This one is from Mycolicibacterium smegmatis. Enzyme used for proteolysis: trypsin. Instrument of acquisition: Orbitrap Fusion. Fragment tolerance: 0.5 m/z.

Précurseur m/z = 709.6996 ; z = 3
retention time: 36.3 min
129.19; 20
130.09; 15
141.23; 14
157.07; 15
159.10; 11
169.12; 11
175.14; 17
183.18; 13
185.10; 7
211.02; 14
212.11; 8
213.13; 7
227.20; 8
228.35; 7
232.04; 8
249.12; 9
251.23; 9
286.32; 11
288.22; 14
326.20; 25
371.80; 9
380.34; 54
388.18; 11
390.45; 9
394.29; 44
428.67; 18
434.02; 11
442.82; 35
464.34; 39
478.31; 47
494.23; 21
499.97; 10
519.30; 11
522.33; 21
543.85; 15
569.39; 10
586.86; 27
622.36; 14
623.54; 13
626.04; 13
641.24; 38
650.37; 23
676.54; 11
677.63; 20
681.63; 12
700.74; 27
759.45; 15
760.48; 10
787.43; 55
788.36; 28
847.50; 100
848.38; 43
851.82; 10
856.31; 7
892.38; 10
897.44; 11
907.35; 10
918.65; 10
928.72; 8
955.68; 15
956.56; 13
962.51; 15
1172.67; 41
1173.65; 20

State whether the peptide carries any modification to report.
No, there is none to report.

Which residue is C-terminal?
R, arginine.

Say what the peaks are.
847.50 = y8, 787.43 = b6, 478.31 = b8^2, 394.29 = b6^2, 848.38 = y8 13C, 1172.67 = y11, 641.24 = b11^2, 442.82 = b7^2, 788.36 = b6 13C, 586.86 = y11^2, 650.37 = b5, 522.33 = b4, 1173.65 = y11 13C, 175.14 = y1, 759.45 = a6, 955.68 = b8, 962.51 = y9, 622.36 = y12^2 or a5, 388.18 = y4, 251.23 = b2, 232.04 = y2

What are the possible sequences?
1) HLRDQHPAPLDPNFTGVGR - confident

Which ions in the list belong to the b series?
b2, b4, b5, b6, b7, b8 and b11.

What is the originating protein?
Protocatechuate 3,4-dioxygenase, beta subunit (pcaH, A0QVK0), residues 121 to 139.

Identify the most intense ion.
m/z 847.50 = y8; the last 8 residues (PNFTGVGR), charge 1+.

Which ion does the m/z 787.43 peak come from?
m/z 787.43 is identified as b6, representing the first 6 residues (HLRDQH), charge 1+.